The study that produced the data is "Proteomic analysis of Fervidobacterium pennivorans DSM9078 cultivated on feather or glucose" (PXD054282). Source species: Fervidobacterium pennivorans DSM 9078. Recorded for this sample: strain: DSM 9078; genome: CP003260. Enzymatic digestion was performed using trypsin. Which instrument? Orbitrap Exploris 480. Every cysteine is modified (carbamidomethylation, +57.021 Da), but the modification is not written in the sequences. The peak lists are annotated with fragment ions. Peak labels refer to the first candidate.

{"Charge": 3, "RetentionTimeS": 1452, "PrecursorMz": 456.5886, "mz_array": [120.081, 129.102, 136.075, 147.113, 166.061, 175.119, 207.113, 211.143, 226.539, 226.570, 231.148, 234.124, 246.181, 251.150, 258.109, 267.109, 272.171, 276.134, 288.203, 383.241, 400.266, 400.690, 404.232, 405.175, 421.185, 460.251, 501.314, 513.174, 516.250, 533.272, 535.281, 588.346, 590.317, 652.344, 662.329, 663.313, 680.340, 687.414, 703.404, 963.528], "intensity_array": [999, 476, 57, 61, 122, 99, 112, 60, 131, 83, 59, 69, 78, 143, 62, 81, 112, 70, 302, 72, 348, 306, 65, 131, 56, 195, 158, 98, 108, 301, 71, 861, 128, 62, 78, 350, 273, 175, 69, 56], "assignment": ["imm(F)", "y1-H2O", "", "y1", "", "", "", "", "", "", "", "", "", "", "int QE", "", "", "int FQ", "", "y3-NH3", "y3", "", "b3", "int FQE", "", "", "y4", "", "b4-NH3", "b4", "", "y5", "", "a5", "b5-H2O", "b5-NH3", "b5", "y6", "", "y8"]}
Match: KFQEFVSTPRK isolated at M+1
Match confidence: fairly high, 90%
PTMs: none; Chemical formula: C63H99N17O17; Theoretical neutral mass: 1365.7405 Da; Neutral mass: 1366.744 Da (M+1 peak); Stretches of unproven order: K1-Q3, P9-R10